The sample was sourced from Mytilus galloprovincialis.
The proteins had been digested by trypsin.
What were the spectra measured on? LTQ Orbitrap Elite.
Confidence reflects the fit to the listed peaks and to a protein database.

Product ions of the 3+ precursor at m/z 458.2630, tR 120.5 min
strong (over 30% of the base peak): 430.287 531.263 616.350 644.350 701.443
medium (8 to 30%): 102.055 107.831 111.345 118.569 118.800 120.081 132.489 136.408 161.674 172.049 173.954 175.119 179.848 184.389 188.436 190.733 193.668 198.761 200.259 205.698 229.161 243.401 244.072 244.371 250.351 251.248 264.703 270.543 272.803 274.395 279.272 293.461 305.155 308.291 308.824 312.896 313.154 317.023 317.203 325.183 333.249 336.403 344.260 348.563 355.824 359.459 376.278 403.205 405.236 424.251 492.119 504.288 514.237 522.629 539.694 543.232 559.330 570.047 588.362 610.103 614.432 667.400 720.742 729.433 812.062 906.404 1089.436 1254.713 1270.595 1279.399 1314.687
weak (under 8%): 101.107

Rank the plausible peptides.
(tmt)-SLEGLLQNNR, probability 99%

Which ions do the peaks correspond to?
175.12 → y(1)
403.21 → y(3)
531.26 → y(4)
644.35 → y(5)
317.20 → b(1)
430.29 → b(2)
559.33 → b(3)
616.35 → b(4)
729.43 → b(5)
514.24 → y(4)-17
701.44 → a(5)
102.06 → imm(E)